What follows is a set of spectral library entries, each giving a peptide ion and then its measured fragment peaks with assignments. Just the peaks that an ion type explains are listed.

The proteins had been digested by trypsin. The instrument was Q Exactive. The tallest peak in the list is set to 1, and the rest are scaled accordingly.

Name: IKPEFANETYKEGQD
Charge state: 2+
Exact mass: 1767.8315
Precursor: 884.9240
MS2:
120.081, 0.199 immonium F
136.076, 0.177 immonium Y
242.186, 0.292 b2
244.093, 0.401 y2-18
245.076, 0.270 y2-17
262.103, 0.169 y2
297.120, 0.253 int(ANE-18)
315.130, 0.172 int(ANE)
374.171, 0.983 int(PEF)
445.210, 0.397 int(PEFA)
522.257, 0.140 int(ETYK)
576.262, 1.000 y5
688.293, 0.310 int(PEFANE)
739.324, 0.492 y6
764.333, 0.219 y13^2
823.350, 0.107 y7-17
840.374, 0.456 y7
951.406, 0.122 y8-18
969.419, 0.249 y8
1083.456, 0.355 y9
1154.501, 0.254 y10
1301.567, 0.270 y11
1527.664, 0.358 y13
P(correct): 98%

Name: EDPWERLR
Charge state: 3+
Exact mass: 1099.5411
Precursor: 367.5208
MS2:
157.109, 0.025 y1-18
158.092, 0.047 y1-17
159.092, 0.205 immonium W
175.119, 0.351 y1
214.143, 0.018 y3-17^2
217.082, 0.054 a2
222.655, 0.145 y3^2
227.065, 0.157 b2-18
256.145, 0.120 int(PW-28)
278.172, 0.059 y4-18^2
284.138, 0.079 int(PW)
286.165, 0.138 y6^3
287.177, 0.193 y4^2
288.203, 0.121 y2
371.704, 0.080 y5-17^2
380.216, 1.000 y5^2
420.228, 0.106 y6-17^2
427.276, 0.079 y3-17
428.743, 0.790 y6^2
444.305, 0.045 y3
472.233, 0.021 int(WER)
556.320, 0.185 y4-17
569.285, 0.066 int(PWER)
573.344, 0.044 y4
742.400, 0.232 y5-17
759.429, 0.057 y5
P(correct): 99%